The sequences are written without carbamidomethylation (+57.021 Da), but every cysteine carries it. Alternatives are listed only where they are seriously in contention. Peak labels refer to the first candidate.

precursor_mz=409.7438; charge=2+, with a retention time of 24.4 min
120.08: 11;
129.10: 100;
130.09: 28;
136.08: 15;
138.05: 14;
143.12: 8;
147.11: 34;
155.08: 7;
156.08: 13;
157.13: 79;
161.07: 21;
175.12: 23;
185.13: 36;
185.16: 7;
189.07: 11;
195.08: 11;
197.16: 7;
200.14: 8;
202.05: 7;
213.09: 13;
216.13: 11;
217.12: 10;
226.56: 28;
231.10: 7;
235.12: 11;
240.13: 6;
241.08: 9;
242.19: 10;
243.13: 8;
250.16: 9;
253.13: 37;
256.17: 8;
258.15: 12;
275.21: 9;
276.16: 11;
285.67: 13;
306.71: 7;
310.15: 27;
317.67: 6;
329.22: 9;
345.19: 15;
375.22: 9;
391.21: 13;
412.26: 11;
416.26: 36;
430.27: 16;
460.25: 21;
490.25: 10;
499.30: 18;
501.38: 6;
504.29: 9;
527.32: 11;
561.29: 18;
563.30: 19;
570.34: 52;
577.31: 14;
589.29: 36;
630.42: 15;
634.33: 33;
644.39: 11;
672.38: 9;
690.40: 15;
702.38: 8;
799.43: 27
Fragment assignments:
y1 +K 147.11
y2 +K 275.21
y4 +LL 501.38
y5 +E 630.42
b2 +GM 189.07
b6 672.38
y1-H2O 129.10
y1-NH3 130.09
y5-H2O++ 306.71
a2 161.07
Possible peptides:
  GMELLKK (85%)
PTMs: none | Monoisotopic mass: 817.4732 Da | Mass error: -0.1 ppm | Matched intensity: 21% | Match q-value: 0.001 | Residues whose order the peaks leave open: G1-M2
Likely co-fragmented peptide: ALAM[Oxidation]GALR/2 at m/z 409.73, with y1 175.12, b2 185.13, b3 256.17, y4 416.26, y5 563.30, y6 634.33

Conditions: Sample from Fervidobacterium pennivorans DSM 9078. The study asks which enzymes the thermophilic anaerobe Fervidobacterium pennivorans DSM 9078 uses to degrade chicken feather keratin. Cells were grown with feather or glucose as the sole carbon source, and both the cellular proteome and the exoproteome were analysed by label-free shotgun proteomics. Protease: trypsin. Which instrument? Orbitrap Exploris 480.